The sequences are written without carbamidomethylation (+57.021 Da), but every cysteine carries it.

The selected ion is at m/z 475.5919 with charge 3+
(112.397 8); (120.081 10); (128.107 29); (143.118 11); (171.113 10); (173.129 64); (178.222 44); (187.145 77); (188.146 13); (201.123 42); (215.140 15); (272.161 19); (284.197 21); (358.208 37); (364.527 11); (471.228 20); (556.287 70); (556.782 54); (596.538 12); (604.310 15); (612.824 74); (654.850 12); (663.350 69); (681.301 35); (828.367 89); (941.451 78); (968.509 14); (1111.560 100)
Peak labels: [(358.21, "y4"), (681.30, "y6 +WD(na)"), (828.37, "y7 +F"), (941.45, "y8 +L"), (471.23, "y8++"), (1111.56, "y10 +GL"), (556.29, "y10++"), (612.82, "y11++ +I"), (663.35, "y12++ +T"), (201.12, "b2 +VT"), (604.31, "y11-NH3++"), (173.13, "a2"), (143.12, "internal IG-CO"), (171.11, "internal IG"), (187.15, "internal TI-CO"), (215.14, "internal TI"), (272.16, "internal TIG"), (284.20, "internal IGL"), (120.08, "immonium F"), (188.15, "internal TI-CO M+1")]
ID: VTIGLLFWDGPGK with a sodium ion in place of a proton (+21.982 Da); the site is not settled - highly likely
Protein: Inter-alpha-trypsin inhibitor heavy chain H4 (ITIH4, Q3T052) | Neutral mass: 1423.754 Da

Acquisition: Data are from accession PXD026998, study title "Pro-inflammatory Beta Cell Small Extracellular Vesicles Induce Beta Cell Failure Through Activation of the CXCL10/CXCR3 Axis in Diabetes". The sample is from Mus musculus. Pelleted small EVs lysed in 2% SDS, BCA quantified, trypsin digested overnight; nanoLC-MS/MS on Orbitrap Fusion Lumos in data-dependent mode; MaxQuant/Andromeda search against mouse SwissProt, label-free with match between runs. Conditions of this sample: strain: MIN6; material: small extracellular vesicles from beta cells. Digested with trypsin. Mass spectrometer: Orbitrap Fusion Lumos. Fragmentation method: HCD.